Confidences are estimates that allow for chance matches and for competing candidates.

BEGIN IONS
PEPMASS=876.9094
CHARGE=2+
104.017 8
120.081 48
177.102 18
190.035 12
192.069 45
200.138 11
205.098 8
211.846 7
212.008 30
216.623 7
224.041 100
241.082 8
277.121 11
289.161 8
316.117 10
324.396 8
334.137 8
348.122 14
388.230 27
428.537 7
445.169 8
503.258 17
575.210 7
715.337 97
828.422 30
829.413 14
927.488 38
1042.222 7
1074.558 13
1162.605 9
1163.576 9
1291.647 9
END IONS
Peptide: EEGFESFVIPDDVGGR (0.99)
Theoretical neutral mass: 1751.8002 Da | Intensity explained: 53% | Bonds covered: 8 of 15 | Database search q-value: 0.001 | Protein match: Glucose-6-phosphate isomerase (pgi, P80860) | Location: 192-207 | Organism: Bacillus subtilis | Observed mass: 1751.804 Da | Peptide ends: one end was not made by the enzyme | Residues whose order the peaks leave open: E1-G3, F4-S6, P10-D11, G14-R16
Labelled peaks: 289.161 -> y3, 388.230 -> y4, 503.258 -> y5, 715.337 -> y7, 828.422 -> y8, 927.488 -> y9, 1074.558 -> y10, 316.117 -> b3, 241.082 -> b2-H2O, 445.169 -> b4-H2O, 177.102 -> int. GF-CO, 205.098 -> int. GF, 277.121 -> int. FE, 334.137 -> int. EGF, 120.081 -> immonium F

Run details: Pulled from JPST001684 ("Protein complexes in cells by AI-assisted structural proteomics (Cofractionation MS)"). The biological material was derived from Bacillus subtilis subsp. subtilis str. 168. Experimental condition: strain: 168. Protein cleavage by trypsin. Which instrument? Q Exactive.